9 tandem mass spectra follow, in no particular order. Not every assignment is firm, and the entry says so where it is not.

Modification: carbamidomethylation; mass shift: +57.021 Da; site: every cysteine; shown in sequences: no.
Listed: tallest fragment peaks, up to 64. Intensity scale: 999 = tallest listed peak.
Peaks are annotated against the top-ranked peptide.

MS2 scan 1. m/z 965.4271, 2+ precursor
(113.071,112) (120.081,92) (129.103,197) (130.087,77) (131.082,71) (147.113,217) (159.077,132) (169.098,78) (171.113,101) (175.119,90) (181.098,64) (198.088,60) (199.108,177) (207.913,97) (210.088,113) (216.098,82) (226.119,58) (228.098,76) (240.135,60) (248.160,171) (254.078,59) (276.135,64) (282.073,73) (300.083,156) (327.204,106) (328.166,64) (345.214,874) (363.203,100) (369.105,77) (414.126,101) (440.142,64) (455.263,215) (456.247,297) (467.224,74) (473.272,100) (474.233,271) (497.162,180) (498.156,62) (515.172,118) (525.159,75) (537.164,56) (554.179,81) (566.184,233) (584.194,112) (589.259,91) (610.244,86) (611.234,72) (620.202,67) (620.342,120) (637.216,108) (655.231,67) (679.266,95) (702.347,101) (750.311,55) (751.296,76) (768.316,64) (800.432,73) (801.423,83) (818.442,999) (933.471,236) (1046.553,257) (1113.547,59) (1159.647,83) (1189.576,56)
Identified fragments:
818.44	y7
345.21	y3
456.25	y4-17
474.23	int PTFQ
1046.55	y9
933.47	y8
147.11	y1
455.26	y4-18
129.10	y1-18
199.11	int PT
248.16	y2
159.08	b2
620.34	y5
327.20	y3-18
171.11	int PT-28
473.27	y4
120.08	F immonium
801.42	y7-17
1159.65	y10
216.10	int NT
130.09	y1-17
228.10	b3-98
800.43	y7-18
131.08	a2
181.10	int PT-18
276.14	int FQ
198.09	int NT-18
226.12	int QP
Interpretation: ASS[Phospho]DDNTILDPTFQPTK
Reliability: 0.50
Lower-ranked matches: ASSDDNT[Phospho]ILDPTFQPTK (prob. 0.45)
Too few site-determining ions to place the modification firmly.

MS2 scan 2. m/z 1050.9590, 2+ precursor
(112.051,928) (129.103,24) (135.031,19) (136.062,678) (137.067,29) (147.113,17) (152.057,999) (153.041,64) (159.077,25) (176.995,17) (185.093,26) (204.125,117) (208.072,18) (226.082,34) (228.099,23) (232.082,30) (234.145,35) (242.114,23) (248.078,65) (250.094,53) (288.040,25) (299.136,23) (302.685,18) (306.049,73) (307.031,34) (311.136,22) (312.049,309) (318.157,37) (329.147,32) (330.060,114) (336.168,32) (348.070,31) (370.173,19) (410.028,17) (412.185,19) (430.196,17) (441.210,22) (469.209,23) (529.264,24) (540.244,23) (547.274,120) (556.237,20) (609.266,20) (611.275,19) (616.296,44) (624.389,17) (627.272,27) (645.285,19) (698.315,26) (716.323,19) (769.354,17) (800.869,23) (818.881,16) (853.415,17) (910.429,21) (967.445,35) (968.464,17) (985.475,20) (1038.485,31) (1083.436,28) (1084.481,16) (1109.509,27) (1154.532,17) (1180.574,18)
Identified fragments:
547.27	y5
616.30	y6-98
234.15	y2
329.15	b4-18
1083.44	y11
159.08	b2
129.10	y1-18
529.26	y5-18
228.10	b3-18
716.32	b9-18
645.29	b8-18
147.11	y1
430.20	b5-18
Interpretation: ASSTTGSAAAAAAGGGPTS[Phospho]PSESK
Reliability: 0.85

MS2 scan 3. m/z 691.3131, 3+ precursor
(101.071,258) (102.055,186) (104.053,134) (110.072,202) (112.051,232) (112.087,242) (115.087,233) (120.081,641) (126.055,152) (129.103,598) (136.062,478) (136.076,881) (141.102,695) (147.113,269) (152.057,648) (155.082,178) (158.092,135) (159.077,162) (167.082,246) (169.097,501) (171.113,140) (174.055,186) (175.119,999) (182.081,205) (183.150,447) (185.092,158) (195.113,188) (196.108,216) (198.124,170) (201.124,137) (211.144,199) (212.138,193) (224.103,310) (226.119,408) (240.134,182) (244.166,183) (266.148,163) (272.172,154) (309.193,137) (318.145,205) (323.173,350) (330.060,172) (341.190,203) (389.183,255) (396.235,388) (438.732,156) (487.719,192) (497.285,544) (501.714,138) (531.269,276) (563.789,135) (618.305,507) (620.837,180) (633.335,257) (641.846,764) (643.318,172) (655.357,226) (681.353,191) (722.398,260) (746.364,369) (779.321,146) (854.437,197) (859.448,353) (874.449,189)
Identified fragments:
175.12	y1
618.31	y5
396.24	b4-98
746.36	y6
859.45	y7
531.27	y4
101.07	Q immonium
112.09	R-17 immonium
681.35	b7-98
779.32	b7
501.71	b10-98^2
158.09	y1-17
104.05	M immonium
Interpretation: RAVS[Phospho]PGMGS[Phospho]PILQSPMQR
Reliability: 0.90

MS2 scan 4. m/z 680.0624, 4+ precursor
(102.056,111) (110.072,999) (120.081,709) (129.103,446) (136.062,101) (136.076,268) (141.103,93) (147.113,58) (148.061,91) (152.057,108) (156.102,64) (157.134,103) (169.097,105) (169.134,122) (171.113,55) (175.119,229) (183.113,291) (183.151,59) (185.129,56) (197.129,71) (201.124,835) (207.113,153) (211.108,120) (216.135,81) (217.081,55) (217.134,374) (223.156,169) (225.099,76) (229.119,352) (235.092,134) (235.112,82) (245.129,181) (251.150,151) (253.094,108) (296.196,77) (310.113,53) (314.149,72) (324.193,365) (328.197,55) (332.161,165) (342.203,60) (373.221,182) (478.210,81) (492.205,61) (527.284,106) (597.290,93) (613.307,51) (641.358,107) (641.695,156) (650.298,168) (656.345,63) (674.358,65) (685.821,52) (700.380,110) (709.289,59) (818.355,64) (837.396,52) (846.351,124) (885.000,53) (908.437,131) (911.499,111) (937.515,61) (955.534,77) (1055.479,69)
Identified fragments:
110.07	H immonium
201.12	a2
120.08	F immonium
217.13	int PF-28
324.19	b3-18
229.12	b2
245.13	int PF
235.09	y2
908.44	y8
169.13	int PV-28
211.11	b2-18
102.06	a1
527.28	int PVDSK
169.10	int AP
157.13	int LA-28
141.10	int AP-28
597.29	y5
148.06	y1
216.14	int SK
225.10	int SH
197.13	int PV
342.20	b3
185.13	int LA
217.08	y2-18
Interpretation: EVLAPFS[Phospho]MSHTNGRTTPVDSKFSE
Reliability: 0.30
Lower-ranked matches: EVLAPFSMSHTNGRTT[Phospho]PVDSKFSE (prob. 0.25); EVLAPFSMS[Phospho]HTNGRTTPVDSKFSE (prob. 0.20); EVLAPFSMSHT[Phospho]NGRTTPVDSKFSE (prob. 0.10)
Too few site-determining ions to place the modification firmly.

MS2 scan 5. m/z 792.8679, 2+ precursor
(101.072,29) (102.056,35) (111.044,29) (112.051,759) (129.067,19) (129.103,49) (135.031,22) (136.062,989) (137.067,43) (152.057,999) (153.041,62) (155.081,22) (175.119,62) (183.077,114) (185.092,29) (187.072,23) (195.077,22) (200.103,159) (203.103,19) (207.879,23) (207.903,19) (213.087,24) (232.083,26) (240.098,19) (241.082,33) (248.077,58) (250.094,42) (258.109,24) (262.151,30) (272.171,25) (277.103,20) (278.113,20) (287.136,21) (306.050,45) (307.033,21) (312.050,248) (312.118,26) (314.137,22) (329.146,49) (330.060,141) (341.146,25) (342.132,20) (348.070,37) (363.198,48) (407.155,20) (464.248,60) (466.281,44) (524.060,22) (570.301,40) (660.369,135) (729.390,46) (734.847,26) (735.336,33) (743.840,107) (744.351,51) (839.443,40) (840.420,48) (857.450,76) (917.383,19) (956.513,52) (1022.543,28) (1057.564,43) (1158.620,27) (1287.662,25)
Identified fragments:
200.10	b2
660.37	y6
183.08	b2-17
857.45	y8-98
175.12	y1
464.25	y4
956.51	y9-98
329.15	b3
363.20	y3
729.39	y7-98
1057.56	y10-98
102.06	E immonium
262.15	y2
101.07	Q immonium
1158.62	y11-98
312.12	b3-17
1287.66	y12-98
Interpretation: AQETTVQS[Phospho]PVTTSR
Reliability: 0.99

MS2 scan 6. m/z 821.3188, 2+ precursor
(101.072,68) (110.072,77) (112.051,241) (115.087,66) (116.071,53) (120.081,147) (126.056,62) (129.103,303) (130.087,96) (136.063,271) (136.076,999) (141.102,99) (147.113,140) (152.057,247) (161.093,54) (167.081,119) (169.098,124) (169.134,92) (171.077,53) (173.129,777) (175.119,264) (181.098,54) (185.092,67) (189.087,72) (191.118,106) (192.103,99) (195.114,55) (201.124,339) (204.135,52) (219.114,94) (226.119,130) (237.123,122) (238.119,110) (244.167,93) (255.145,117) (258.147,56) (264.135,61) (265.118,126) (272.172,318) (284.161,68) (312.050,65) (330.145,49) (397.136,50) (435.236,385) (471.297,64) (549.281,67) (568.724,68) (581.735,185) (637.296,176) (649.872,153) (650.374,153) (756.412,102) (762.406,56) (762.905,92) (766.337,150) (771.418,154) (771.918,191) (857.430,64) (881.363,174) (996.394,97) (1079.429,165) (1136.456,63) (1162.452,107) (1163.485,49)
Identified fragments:
136.08	Y immonium
173.13	a2
435.24	y3
201.12	b2
272.17	y2
175.12	y1
637.30	y5
881.36	y7
1079.43	y9-98
766.34	y6
265.12	int YT
237.12	int YT-28
255.15	y2-17
996.39	y8
Interpretation: SIYTT[Phospho]DDESDYPR
Reliability: 0.90
Lower-ranked matches: SIYT[Phospho]TDDESDYPR (prob. 0.05)
Too few site-determining ions to place the modification firmly.

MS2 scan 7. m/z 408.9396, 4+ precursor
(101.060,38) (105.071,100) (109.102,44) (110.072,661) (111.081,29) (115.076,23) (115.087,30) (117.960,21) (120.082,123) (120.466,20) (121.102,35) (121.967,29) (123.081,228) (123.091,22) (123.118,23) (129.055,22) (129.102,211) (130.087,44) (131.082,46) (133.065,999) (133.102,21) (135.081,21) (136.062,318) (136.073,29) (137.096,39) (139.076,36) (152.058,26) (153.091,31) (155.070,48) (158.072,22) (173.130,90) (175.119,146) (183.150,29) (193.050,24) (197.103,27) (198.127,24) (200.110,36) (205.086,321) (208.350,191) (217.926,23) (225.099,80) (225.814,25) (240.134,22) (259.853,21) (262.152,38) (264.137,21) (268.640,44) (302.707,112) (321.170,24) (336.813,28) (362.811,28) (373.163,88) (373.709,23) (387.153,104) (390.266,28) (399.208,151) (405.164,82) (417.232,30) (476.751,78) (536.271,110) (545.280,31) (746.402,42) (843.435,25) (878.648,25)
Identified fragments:
110.07	H immonium
399.21	y3
175.12	y1
536.27	y4
476.75	y8-98^2
131.08	a2
268.64	y4^2
746.40	y6
262.15	y2
200.11	y3^2
545.28	y9-98^2
373.71	y6^2
Interpretation: TGSLSHHS[Phospho]PLHHSR
Reliability: 0.95

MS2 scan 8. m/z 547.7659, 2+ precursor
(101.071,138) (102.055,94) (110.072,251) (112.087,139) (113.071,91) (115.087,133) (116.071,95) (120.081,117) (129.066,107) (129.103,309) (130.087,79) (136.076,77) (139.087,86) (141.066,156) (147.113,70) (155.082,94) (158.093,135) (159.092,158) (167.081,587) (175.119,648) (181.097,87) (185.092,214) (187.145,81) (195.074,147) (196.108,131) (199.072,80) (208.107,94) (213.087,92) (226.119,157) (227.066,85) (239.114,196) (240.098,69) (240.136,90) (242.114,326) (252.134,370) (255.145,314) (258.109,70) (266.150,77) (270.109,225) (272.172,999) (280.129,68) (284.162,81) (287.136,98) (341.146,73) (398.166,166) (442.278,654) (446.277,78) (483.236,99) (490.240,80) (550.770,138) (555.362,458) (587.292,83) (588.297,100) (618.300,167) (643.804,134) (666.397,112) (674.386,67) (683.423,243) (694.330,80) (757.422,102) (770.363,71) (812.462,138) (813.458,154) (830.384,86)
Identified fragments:
272.17	y2
442.28	y4
175.12	y1
555.36	y5
255.15	y2-17
683.42	y6
185.09	b2-98
112.09	R-17 immonium
101.07	Q immonium
812.46	y7
158.09	y1-17
666.40	y6-17
102.06	E immonium
Interpretation: TT[Phospho]EQLGLPR
Reliability: 0.70
Lower-ranked matches: T[Phospho]TEQLGLPR (prob. 0.30)
Too few site-determining ions to place the modification firmly.

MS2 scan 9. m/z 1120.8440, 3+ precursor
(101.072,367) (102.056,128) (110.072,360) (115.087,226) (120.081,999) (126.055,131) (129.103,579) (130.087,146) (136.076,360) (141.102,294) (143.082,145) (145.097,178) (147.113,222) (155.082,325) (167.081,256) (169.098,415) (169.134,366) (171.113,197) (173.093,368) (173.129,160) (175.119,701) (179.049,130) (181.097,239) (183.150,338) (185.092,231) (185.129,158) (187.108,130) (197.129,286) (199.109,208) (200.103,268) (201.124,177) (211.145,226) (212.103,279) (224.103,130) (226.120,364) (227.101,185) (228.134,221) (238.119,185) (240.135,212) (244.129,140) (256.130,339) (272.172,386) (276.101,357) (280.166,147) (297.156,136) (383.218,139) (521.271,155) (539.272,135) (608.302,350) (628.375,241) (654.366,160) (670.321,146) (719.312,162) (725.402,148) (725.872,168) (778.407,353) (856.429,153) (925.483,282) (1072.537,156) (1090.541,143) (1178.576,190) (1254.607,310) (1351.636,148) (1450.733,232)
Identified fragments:
120.08	F immonium
175.12	y1
101.07	Q immonium
110.07	H immonium
778.41	y8
608.30	y6
256.13	int PGT
1254.61	y12
925.48	y9
1450.73	y14
238.12	int PGT-18
725.87	y14^2
719.31	b12^2
521.27	y5
670.32	b12-98^2
539.27	b10-98^2
Interpretation: KLS[Phospho]VSHNDDVFDMSPGTPVSNQFGISGSTTR
Reliability: 0.45
Lower-ranked matches: KLSVS[Phospho]HNDDVFDMSPGTPVSNQFGISGSTTR (prob. 0.45)
Too few site-determining ions to place the modification firmly.

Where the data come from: Taxonomy: Neurospora crassa. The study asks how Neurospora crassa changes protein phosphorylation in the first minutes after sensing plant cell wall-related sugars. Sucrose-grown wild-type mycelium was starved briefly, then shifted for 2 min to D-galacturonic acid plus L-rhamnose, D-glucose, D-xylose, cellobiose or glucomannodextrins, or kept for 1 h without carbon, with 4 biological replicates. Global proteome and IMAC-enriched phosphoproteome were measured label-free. Digestion enzyme: trypsin. Data were collected on Q Exactive.